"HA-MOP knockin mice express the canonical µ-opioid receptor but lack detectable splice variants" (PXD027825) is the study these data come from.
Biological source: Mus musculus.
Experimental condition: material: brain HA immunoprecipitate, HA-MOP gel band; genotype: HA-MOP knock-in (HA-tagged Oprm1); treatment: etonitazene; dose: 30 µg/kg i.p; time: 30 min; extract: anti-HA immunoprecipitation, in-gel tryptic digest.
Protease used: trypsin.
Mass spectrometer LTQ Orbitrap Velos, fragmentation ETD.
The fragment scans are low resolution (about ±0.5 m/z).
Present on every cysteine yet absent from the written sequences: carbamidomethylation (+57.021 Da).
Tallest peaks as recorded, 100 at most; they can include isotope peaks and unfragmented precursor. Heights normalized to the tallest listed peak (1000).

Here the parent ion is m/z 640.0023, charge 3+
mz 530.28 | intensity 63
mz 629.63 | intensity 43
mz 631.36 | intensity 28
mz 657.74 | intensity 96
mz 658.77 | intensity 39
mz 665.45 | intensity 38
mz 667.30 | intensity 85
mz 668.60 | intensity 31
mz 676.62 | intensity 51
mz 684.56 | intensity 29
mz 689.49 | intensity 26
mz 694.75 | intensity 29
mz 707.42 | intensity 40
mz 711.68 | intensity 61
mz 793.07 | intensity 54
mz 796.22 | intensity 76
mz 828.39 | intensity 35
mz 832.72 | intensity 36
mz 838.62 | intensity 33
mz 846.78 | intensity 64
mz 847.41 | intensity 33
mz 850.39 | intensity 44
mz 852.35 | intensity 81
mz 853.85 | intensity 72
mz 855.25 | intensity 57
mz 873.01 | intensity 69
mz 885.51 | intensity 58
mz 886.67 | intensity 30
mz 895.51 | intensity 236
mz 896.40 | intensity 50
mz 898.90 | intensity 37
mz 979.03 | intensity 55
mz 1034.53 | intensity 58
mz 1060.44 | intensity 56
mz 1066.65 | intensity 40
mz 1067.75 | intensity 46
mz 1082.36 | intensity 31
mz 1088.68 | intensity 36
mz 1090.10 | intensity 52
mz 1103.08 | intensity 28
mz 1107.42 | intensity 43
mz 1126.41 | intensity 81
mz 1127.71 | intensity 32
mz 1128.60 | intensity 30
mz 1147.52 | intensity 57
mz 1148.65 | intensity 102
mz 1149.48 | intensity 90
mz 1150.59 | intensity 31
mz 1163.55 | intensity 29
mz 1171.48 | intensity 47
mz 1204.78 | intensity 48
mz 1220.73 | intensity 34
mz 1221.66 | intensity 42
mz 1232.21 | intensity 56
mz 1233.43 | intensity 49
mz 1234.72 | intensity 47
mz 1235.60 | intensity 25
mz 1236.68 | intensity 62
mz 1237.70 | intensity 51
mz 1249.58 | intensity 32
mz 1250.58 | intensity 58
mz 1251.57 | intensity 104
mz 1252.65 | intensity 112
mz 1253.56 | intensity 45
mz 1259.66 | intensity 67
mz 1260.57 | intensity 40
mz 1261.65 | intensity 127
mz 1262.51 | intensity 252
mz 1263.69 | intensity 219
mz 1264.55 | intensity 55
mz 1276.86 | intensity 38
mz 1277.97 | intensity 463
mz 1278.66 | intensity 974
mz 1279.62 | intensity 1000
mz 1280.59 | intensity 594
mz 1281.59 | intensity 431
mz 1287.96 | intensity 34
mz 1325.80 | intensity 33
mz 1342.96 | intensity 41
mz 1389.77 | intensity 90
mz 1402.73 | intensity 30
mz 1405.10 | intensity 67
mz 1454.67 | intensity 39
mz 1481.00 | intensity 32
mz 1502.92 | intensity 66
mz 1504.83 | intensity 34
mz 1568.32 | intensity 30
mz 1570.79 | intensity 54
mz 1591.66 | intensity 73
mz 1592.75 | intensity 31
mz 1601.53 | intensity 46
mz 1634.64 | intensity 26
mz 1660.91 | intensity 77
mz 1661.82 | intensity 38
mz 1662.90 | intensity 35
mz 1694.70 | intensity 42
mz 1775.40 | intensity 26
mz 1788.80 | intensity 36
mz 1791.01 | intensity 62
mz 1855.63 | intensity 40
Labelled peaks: 665.45 c6; 667.30 z6; 1126.41 z11; 1252.65 c12; 1389.77 c13
Candidate: LPTHQAQSPGFAHITGQK - very likely, 90%
Chemical formula: C85H132N26O25; Calculated mass: 1916.9857 Da; Intensity explained: 5%; Bond coverage: 4 of 17; Measured neutral mass: 1916.985 Da; Stretches of unproven order: L1-A6, S8-A12, I14-K18